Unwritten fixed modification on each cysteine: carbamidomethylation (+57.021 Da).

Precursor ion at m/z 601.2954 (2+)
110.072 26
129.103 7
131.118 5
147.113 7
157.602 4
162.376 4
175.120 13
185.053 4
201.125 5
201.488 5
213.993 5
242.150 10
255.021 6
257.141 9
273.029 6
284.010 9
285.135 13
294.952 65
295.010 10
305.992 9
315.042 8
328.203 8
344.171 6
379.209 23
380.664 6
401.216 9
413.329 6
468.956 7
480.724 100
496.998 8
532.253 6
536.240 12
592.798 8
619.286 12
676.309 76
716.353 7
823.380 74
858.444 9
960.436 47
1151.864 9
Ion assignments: y1 +R = 175.120; y3 +PE = 401.216; y4 +M = 532.253; y5 +S = 619.286; y6 +G = 676.309; y7 +F = 823.380; y8 +H = 960.436; y8++ = 480.724; b2 +LQ = 242.150; b3 +H = 379.209; y9-NH3++ = 536.240; int. HF-CO = 257.141; int. HF = 285.135; imm. H = 110.072
Best hit: LQHFGSMPER - secure
PTMs: none | Calculated monoisotopic mass: 1200.5710 Da | Taxon: Homo sapiens | Observed mass: 1200.576 Da

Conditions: The analysed material came from Homo sapiens. Fragmentation was done with HCD.